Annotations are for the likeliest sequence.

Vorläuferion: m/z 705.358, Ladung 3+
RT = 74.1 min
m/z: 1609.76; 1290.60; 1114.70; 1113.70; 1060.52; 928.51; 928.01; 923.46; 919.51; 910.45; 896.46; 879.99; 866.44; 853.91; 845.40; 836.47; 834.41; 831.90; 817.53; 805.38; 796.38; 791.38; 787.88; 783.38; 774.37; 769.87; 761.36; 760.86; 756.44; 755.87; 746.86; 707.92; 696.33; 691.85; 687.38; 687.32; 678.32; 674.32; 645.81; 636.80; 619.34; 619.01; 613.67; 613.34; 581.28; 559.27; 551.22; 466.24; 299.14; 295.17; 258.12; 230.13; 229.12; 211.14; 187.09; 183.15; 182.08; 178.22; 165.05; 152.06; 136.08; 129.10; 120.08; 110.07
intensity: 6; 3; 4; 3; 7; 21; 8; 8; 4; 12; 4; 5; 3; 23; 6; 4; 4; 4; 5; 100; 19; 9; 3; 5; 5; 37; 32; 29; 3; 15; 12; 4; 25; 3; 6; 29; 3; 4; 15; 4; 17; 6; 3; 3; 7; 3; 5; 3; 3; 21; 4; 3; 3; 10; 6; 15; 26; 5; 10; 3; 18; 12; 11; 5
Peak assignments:
182.08  y1+
295.17  y2+
466.24  b5+
923.46  b10+
1060.52  b11+
581.28  b12++
1290.60  b13+
645.81  b13++
696.33  b14++
769.87  b15++
1609.76  b16+
805.38  b16++
853.91  b17++
910.45  b18++
834.41  b9-H2O+
636.80  b13-H2O++
687.32  b14-H2O++
760.86  b15-H2O++
796.38  b16-H2O++
183.15  internal PI-CO
211.14  internal PI
110.07  imm(H)
120.08  imm(F)
136.08  imm(Y)
761.36  b15-H2O++ 13C
Proposed peptides:
- TGLGHDASIAHTETFAPILY | 99%
Chemical formula: C96H144N24O30; Theoretical neutral mass: 2113.0480 Da; Explained intensity: 67%; Bonds covered: 11 of 19; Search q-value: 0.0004; Protein: Alpha-aminoadipic semialdehyde dehydrogenase (ALDH7A1, P49419); Location: 415-434; Organism: Homo sapiens; Neutral mass: 2113.052 Da

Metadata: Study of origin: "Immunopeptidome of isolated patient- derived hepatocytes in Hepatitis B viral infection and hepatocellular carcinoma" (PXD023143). Taxonomy: Homo sapiens. Sample conditions: extract: HLA-I bound peptides (immunoprecipitation). Measurement was carried out with no protease digestion. Acquisition: HCD on Orbitrap Fusion Lumos.